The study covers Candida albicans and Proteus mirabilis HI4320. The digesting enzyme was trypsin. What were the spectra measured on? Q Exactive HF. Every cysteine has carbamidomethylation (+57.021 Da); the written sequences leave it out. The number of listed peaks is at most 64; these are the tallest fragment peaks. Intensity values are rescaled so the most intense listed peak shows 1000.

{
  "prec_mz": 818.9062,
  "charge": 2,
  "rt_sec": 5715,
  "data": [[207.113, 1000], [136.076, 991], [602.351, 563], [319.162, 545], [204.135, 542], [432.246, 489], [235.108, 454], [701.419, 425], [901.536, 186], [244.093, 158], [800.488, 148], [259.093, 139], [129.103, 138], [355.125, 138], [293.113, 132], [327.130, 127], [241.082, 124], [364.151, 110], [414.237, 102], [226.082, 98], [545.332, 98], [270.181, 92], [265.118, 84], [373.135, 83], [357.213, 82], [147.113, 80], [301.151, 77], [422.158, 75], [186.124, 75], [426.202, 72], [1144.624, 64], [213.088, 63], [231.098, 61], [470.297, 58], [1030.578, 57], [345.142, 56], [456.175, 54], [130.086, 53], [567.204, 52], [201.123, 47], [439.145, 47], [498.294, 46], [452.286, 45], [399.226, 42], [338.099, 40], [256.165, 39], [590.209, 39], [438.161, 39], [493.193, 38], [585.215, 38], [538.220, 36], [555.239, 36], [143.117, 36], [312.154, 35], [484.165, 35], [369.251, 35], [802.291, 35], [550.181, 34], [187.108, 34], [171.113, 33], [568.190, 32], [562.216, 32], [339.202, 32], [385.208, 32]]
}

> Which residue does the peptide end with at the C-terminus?
Lysine (K).

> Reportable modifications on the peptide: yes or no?
The answer is yes: deamidation on N13.

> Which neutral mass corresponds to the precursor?
First m/z − 1.00728, then × 2: 1635.798 Da.

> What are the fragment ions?
129.103 [y1-18] | 130.086 [y1-17] | 136.076 [immonium Y] | 143.117 [internal GI-28] | 147.113 [y1] | 171.113 [internal GI] | 186.124 [y2-18] | 187.108 [y2-17] | 201.123 [internal TV] | 204.135 [y2] | 207.113 [a2] | 213.088 [internal ET-18] | 226.082 [internal EN-18] | 231.098 [internal ET] | 235.108 [b2] | 241.082 [internal EE-18] | 244.093 [internal EN] | 256.165 [internal VVG] | 259.093 [internal EE] | 265.118 [internal YE-28] | 270.181 [internal VGI] | 293.113 [internal YE] | 301.151 [y3-18] | 319.162 [y3] | 327.130 [internal NET-18] | 345.142 [internal NET] | 355.125 [internal EEN-18] | 357.213 [internal TVVG] | 364.151 [b3] | 369.251 [internal VVGI] | 373.135 [internal EEN] | 399.226 [internal GIIN(+0.98)] | 414.237 [y4-18] | 422.158 [internal YEE] | 432.246 [y4] | 493.193 [b4] | 545.332 [y5] | 590.209 [b5-17] | 602.351 [y6] | 701.419 [y7] | 800.488 [y8] | 901.536 [y9] | 1030.578 [y10] | 1144.624 [y11]

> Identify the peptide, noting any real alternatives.
AYEENETVVGIIN(+0.98)GK
Confidence in the match: 99%
Runners-up: n/a

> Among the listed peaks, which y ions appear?
y1, y2, y3, y4, y5, y6, y7, y8, y9, y10 and y11.

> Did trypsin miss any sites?
There are none.